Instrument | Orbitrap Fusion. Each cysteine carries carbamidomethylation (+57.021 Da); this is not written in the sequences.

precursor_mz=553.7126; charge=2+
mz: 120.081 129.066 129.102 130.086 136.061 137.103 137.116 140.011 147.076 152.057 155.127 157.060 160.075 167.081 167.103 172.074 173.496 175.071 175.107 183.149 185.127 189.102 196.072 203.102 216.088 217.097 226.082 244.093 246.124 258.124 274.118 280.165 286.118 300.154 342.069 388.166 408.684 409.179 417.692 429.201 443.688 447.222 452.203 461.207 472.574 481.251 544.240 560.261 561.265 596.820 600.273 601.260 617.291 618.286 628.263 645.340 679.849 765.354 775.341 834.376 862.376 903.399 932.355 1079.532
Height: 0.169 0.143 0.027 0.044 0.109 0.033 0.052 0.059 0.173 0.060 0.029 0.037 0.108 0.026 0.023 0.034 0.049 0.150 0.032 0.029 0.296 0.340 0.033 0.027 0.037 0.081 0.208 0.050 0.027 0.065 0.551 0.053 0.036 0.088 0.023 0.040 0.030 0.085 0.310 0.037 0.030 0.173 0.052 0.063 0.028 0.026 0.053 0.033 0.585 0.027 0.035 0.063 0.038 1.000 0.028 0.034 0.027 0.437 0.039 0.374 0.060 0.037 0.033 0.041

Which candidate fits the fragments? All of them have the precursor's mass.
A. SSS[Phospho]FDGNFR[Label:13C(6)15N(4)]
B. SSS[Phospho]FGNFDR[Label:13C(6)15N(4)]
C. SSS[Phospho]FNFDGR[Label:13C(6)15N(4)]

B (SSS[Phospho]FGNFDR[Label:13C(6)15N(4)]).

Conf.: secure, 99%
Annotation:
| m/z | ion |
|---|---|
| 120.081 | imm. F |
| 147.076 | a2 |
| 157.060 | b2-H2O |
| 172.074 | int(GN) |
| 175.071 | b2 |
| 185.127 | y1 |
| 244.093 | b3-H3PO4 |
| 300.154 | y2 |
| 342.069 | b3 |
| 417.692 | y7-H3PO4^2 |
| 447.222 | y3 |
| 461.207 | y8-H3PO4^2 |
| 544.240 | y4-NH3 |
| 561.265 | y4 |
| 600.273 | y5-H2O |
| 601.260 | y5-NH3 |
| 618.286 | y5 |
| 765.354 | y6 |
| 834.376 | y7-H3PO4 |
| 932.355 | y7 |